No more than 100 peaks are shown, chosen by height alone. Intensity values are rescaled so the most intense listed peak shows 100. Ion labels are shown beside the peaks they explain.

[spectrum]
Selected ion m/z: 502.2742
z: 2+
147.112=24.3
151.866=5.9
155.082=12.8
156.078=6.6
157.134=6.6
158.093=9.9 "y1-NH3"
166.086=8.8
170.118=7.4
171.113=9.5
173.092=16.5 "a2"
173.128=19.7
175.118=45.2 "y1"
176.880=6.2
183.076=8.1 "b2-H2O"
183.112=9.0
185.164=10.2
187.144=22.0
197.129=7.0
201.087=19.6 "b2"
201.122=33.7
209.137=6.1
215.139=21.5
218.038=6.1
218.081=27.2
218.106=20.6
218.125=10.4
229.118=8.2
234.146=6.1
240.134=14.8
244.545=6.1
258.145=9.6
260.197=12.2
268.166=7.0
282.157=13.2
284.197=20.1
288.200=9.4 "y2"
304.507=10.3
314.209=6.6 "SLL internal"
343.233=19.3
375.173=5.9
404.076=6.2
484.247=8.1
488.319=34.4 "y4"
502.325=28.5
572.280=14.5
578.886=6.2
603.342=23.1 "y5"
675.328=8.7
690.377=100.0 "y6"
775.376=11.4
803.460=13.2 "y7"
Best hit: EAISDSLLR, probability 99%
Mods: none; Molecular formula: C42H74N12O16; Monoisotopic mass: 1002.5346 Da; Bonds covered: 6 of 8; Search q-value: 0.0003; Source protein: ATP-dependent RNA helicase DHX33 (DHX33, Q9H6R0); Order not fixed by the main ion series: E1-A2, S6-L7

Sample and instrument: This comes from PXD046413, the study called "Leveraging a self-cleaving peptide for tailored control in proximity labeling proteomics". In terms of species, the sample is from Homo sapiens. The sample: material: cells; extract: streptavidin pull-down of biotinylated proteins. The proteins were cleaved with trypsin. Tandem mass spectra were obtained on Q Exactive HF. Fragment m/z values are singly charged equivalents where a charge could be assigned, and as recorded otherwise.